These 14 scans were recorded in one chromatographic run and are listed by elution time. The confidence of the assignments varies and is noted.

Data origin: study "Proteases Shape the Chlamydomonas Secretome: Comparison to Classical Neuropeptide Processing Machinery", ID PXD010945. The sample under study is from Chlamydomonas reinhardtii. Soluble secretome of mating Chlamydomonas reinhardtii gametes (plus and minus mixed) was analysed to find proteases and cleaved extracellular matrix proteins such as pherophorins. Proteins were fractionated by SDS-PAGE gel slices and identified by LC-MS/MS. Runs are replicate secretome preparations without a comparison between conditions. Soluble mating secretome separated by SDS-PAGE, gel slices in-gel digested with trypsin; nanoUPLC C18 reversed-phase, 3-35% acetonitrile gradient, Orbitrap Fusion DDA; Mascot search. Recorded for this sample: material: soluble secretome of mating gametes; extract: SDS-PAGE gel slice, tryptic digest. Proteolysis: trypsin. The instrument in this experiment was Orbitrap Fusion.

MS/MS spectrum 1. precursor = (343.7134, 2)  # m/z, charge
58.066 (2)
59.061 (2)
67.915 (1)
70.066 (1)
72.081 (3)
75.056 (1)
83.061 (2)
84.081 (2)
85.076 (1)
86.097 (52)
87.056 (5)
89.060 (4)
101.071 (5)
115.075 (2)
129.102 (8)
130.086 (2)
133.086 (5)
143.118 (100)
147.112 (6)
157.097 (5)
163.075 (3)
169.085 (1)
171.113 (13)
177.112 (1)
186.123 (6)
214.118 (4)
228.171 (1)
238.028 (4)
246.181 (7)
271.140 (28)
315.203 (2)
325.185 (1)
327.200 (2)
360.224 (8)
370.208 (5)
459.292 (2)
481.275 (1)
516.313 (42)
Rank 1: GLGVNVK, highly likely
Interpreted peaks:
147.112 → y1
246.181 → y2
360.224 → y3
459.292 → y4
516.313 → y5
315.203 → y6++
171.113 → b2
327.200 → b4
129.102 → y1-H2O
130.086 → y1-NH3
228.171 → y2-H2O
143.118 → a2
157.097 → int GV
186.123 → int VN-CO
214.118 → int VN
271.140 → int GVN
370.208 → int GVNV
72.081 → immonium V
84.081 → immonium K-NH3
86.097 → immonium L/I
87.056 → immonium N

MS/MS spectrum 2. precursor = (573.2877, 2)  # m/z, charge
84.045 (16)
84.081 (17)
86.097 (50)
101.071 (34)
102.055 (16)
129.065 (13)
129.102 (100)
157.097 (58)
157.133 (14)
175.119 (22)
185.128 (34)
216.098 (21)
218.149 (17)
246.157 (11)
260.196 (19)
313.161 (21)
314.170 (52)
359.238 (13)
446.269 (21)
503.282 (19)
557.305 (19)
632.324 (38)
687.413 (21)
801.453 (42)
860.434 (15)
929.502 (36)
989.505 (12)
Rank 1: none found

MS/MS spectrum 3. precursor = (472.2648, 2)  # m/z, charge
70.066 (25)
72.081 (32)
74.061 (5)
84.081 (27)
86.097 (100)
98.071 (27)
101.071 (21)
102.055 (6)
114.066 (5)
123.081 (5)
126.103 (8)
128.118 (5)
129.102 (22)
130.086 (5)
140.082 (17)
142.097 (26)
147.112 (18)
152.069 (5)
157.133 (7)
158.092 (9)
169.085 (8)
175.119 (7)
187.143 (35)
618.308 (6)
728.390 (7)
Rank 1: none found

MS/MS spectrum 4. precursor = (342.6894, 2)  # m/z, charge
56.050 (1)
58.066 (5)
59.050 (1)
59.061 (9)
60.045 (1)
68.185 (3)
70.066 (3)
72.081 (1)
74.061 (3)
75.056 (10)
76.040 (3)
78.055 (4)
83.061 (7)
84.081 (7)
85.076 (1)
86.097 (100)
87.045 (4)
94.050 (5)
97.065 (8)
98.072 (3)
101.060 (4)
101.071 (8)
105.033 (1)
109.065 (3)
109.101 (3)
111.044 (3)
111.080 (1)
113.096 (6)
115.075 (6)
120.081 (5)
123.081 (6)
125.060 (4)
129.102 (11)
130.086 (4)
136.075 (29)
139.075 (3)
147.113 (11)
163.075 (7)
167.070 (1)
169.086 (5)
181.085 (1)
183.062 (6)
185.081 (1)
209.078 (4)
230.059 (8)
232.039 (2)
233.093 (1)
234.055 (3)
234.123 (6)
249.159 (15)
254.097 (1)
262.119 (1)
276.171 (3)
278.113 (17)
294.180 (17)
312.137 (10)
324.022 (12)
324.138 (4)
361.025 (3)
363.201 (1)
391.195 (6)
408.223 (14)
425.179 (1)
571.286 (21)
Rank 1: unknown

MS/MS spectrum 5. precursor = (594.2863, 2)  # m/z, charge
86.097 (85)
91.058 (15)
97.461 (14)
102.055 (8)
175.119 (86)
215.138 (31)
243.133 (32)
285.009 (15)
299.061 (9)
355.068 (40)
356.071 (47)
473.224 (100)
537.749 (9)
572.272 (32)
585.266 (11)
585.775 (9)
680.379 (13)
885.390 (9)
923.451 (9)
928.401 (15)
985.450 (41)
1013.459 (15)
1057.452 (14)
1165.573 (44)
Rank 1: no reliable match

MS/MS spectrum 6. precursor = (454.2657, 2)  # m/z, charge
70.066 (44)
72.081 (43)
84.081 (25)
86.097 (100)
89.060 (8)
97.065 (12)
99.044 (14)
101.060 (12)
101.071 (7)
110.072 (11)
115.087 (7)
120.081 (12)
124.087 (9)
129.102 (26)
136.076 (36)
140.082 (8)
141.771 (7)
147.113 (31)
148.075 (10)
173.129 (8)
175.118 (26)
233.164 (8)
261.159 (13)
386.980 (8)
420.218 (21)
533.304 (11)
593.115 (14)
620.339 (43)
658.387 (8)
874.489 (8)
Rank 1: no confident match

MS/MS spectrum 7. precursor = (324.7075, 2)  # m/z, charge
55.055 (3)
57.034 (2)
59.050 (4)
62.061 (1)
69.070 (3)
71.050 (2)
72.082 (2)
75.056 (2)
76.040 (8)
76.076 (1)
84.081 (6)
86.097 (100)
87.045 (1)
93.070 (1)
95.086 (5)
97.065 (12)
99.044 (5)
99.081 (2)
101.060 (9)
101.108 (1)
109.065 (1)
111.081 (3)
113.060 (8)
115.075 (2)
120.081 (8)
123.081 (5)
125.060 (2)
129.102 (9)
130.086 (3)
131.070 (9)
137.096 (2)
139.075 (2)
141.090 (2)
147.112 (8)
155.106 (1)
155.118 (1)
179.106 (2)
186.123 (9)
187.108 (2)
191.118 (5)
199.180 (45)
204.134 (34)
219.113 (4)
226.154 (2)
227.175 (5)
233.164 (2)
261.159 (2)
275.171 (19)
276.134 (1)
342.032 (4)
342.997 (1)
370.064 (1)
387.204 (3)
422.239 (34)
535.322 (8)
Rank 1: no peptide assigned

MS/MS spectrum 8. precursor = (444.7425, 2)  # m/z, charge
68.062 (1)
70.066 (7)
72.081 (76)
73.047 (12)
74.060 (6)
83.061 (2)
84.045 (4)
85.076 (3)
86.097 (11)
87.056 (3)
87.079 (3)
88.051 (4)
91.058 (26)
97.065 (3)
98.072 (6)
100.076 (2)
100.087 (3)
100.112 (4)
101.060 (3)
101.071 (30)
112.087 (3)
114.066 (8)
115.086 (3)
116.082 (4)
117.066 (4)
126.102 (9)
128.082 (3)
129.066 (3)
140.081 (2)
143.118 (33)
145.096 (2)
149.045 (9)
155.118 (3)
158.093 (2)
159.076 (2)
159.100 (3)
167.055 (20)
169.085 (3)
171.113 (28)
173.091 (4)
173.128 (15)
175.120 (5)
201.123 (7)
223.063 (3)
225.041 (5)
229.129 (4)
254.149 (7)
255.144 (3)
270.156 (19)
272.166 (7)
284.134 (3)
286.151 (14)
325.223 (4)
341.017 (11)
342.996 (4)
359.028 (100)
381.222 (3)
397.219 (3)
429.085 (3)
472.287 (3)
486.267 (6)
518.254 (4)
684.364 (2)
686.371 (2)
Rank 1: none found

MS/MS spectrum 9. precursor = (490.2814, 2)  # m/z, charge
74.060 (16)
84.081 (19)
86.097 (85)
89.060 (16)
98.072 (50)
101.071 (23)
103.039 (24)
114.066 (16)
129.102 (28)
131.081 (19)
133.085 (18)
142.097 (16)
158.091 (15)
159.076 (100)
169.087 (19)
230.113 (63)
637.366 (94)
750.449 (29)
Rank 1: unassigned

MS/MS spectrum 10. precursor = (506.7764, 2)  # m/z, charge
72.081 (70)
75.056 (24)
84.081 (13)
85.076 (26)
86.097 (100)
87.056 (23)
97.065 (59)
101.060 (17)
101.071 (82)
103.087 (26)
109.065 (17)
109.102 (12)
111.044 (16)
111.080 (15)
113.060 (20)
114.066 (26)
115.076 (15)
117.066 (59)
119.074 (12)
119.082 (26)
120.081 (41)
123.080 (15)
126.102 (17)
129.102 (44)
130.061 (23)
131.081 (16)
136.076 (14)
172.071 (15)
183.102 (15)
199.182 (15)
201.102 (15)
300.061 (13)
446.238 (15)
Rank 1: none found

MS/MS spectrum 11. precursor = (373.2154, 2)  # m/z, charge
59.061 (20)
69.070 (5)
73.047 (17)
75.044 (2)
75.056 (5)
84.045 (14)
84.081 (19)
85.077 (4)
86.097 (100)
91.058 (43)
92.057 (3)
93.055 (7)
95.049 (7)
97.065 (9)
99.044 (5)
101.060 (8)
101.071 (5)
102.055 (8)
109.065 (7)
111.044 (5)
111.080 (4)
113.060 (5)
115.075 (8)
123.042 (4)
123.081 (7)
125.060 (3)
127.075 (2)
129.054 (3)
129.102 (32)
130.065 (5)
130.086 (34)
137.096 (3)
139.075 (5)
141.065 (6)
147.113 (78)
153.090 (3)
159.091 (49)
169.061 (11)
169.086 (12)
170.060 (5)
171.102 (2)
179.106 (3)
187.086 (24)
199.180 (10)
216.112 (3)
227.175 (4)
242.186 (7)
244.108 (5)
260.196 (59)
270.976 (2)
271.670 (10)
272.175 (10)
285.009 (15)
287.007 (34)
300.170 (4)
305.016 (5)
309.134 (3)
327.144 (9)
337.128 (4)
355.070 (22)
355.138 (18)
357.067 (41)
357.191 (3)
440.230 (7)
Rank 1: none found

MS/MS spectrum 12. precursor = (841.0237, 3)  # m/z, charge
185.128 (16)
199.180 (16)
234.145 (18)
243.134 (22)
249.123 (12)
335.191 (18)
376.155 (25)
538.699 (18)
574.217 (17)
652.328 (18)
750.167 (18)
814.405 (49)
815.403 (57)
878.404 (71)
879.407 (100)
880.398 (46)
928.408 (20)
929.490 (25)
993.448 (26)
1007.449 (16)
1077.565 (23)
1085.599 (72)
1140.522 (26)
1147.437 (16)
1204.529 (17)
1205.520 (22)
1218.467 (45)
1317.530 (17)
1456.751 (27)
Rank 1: unassigned

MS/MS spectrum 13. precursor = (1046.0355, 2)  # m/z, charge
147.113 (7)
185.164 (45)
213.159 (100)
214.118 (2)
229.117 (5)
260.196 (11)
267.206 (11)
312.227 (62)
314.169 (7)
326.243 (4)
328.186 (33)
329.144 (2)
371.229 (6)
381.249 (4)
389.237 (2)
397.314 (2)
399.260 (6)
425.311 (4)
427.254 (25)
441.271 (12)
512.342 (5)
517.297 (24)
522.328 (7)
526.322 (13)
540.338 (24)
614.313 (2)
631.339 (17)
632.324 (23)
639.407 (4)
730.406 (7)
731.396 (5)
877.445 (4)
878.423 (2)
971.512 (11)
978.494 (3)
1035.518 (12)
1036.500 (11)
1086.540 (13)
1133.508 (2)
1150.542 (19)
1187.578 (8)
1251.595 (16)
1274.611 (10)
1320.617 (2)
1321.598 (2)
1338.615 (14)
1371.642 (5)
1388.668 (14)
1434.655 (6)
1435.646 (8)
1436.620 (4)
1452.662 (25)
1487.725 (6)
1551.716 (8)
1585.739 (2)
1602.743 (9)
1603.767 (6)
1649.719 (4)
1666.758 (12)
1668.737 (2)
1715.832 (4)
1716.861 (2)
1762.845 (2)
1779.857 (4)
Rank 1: none found

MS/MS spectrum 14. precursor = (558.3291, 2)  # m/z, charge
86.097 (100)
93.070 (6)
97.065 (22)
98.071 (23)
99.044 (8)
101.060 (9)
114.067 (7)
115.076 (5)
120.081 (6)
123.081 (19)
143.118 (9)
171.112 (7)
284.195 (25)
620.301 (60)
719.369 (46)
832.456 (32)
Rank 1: unknown